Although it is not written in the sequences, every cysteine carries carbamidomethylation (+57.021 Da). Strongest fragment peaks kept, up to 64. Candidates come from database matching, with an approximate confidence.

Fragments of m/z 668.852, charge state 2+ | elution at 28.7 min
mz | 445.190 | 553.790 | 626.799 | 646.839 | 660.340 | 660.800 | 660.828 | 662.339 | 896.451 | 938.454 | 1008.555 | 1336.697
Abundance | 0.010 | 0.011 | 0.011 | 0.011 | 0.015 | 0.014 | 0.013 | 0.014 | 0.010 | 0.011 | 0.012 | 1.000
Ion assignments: parent-NH3^2 = 660.340; y10 = 1008.555; parent = 1336.697
Peptide: RGDVIGYVGSTGR 0.60 / anything else 0.40
Measured neutral mass: 1335.689 Da

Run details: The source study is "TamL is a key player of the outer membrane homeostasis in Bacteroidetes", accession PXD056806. The sample was prepared from Flavobacterium johnsoniae. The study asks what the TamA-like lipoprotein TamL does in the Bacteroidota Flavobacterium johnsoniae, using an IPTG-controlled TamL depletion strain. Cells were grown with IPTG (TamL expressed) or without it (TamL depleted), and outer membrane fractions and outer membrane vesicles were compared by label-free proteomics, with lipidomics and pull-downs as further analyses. Recorded for this sample: medium: CYE medium. enzyme=trypsin. Tandem mass spectra were obtained on timsTOF Pro.